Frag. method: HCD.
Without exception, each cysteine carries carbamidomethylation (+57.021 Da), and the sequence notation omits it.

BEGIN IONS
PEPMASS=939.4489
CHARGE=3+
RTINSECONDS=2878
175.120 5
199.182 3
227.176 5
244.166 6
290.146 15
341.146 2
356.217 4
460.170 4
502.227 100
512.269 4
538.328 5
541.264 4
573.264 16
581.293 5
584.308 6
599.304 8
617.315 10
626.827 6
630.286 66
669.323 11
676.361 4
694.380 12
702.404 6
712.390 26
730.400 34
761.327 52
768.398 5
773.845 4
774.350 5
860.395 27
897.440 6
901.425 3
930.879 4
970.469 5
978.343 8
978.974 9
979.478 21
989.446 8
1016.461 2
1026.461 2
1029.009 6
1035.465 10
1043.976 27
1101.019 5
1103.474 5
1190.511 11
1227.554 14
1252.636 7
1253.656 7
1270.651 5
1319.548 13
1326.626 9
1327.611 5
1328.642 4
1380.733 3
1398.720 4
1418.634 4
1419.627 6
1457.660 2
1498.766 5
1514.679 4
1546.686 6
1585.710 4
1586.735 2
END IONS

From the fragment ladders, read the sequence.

With m/z 939.4489 and charge 3+, the precursor has a neutral mass of 2815.325 Da.

y series, reading in from the C-terminus, initial value water plus a proton (19.018):
y1 175.120: +156.102 = R
y2 290.146: +115.026 = D
y4 502.227: +212.081 = a gap (could be D + P, in either order)
y5 573.264: +71.037 = A
y6 630.286: +57.022 = G
y7 761.327: +131.041 = M
y8 860.395: +99.068 = V
y9 989.446: +129.051 = E
y10 1103.474: +114.028 = N
y11 1190.511: +87.037 = S
y12 1319.548: +129.037 = E
y13 1418.634: +99.086 = V
y14 1546.686: +128.052 = Q
MH+ - last y ion: 1269.65 = a gap, not read here

The b-ion series, read from the N-terminus, with a start of 1.007 (one proton):
b2 227.176: +226.169 = maybe L/I + L/I
b3 356.217: +129.041 = E
b? 617.315: +261.098 = a gap (could be C(+57.02) + T, or F + N, or M(+15.99) + N, in either order)
b? 730.400: +113.085 = L/I
b? 1270.651: +540.251 = a gap, not read here
b? 1398.720: +128.069 = Q

Result: <gap 226.169>E<gap 261.098>L<gap 540.251>QVESNEVMGA<gap 212.081>DR, incomplete where a mass is shown. I and L are not distinguished.

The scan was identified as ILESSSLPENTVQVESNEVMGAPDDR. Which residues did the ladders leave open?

226.169 = IL (calculated 226.168)
261.098 = SSS (calculated 261.096)
540.251 = PENTV (calculated 540.254)
212.081 = PD (calculated 212.080)
Total: 2815.318 Da calculated, 2815.325 Da from the precursor.

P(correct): 99%
Fragment ions: 502.227 -> y4, 630.286 -> y6, 761.327 -> y7, 730.400 -> b7, 860.395 -> y8, 1043.976 -> y19^2+, 712.390 -> b7-H2O, 573.264 -> y5, 290.146 -> y2, 1319.548 -> y12, 1190.511 -> y11, 669.323 -> int PENTVQ, 1035.465 -> y19-NH3^2+, 617.315 -> b6, 599.304 -> b6-H2O, 989.446 -> y9, 1252.636 -> b12-H2O, 702.404 -> a7, 1546.686 -> y14, 1419.627 -> y13 iso1, 1270.651 -> b12, 227.176 -> b2, 774.350 -> y14^2+ iso1, 1103.474 -> y10, 175.120 -> y1, 541.264 -> int PENTV, 1398.720 -> b13, 512.269 -> b5-H2O, 773.845 -> y14^2+, 460.170 -> int ESNE, 356.217 -> b3, 1418.634 -> y13, 199.182 -> a2, 341.146 -> int PEN